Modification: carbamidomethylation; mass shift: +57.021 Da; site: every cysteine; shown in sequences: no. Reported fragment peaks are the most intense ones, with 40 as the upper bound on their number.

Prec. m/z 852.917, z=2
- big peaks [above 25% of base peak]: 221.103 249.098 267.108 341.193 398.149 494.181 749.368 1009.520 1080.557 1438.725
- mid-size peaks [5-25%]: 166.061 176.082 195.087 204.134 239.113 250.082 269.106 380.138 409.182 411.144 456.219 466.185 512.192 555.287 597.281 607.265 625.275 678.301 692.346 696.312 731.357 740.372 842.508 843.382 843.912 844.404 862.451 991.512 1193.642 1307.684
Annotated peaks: y2 +GK at 204.134 | y3 +H at 341.193 | y4 +D at 456.219 | y5 +V at 555.287 | y6 +H at 692.346 | y7 +G at 749.368 | y8 +I at 862.451 | y9 +F at 1009.520 | y10 +A at 1080.557 | y11 +L at 1193.642 | y12 +N at 1307.684 | y13 +M at 1438.725 | b2 +EH at 267.108 | b3 +M at 398.149 | b4 +N at 512.192 | b5 +L at 625.275 | b6 +A at 696.312 | b7 +F at 843.382 | y7-H2O at 731.357 | y9-H2O at 991.512 | b2-H2O at 249.098 | b3-H2O at 380.138 | b4-H2O at 494.181 | b5-H2O at 607.265 | b6-H2O at 678.301 | a2 at 239.113 | a5 at 597.281 | p-H2O++ at 843.912 | p-NH3++ at 844.404 | int GH at 195.087 | int HM at 269.106 | int GHVD at 409.182
Proposed peptide: EHMNLAFIGHVDHGK (prob. 99%)
Intensity explained: 89%; Cleavages seen: 12 of 14; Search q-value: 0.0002; From protein: Elongation factor 1-alpha (tuf, O27132); Location: 6-20; Neutral mass: 1703.819 Da; Residues whose order the peaks leave open: E1-H2, G14-K15

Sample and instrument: Recorded for this sample: organism: SEM1b microbial consortium (Ruminiclostridium thermocellum, Coprothermobacter proteolyticus, Methanothermobacter thermautotrophicus and others); material: cells from culture; medium: spruce cellulose medium; time: 13 h. The sample was digested using trypsin. The fragmentation method was HCD, and the measurements were made on Q Exactive.